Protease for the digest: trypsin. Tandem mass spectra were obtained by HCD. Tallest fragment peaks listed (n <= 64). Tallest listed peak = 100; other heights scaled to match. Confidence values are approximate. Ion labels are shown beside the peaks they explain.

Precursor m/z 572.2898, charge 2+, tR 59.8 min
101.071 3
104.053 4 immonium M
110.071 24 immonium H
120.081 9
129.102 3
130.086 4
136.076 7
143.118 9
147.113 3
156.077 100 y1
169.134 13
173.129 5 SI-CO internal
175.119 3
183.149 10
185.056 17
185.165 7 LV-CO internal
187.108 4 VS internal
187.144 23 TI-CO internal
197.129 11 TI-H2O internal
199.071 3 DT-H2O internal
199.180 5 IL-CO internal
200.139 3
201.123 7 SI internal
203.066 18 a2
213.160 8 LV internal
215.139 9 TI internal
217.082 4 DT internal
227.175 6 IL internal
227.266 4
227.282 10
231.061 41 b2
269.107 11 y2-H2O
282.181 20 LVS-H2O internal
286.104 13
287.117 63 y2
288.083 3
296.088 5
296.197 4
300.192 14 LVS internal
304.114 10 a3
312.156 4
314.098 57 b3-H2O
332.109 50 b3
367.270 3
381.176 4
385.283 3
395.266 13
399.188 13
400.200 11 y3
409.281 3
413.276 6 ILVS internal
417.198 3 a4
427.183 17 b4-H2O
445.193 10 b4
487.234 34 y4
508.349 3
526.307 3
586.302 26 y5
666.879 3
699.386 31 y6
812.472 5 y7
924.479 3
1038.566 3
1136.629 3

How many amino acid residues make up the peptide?
It has 10 residues.

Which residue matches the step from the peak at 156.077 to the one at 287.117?
The interval measures 131.040 and matches methionine (M), residue mass 131.040.

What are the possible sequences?
DDTILVSIMH (very high)

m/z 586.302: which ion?
The peak at m/z 586.302 is assigned to y5, which represents the last 5 residues (VSIMH), charge 1+.

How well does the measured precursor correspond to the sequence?
The expected m/z is 572.2894, making the error +0.8 ppm.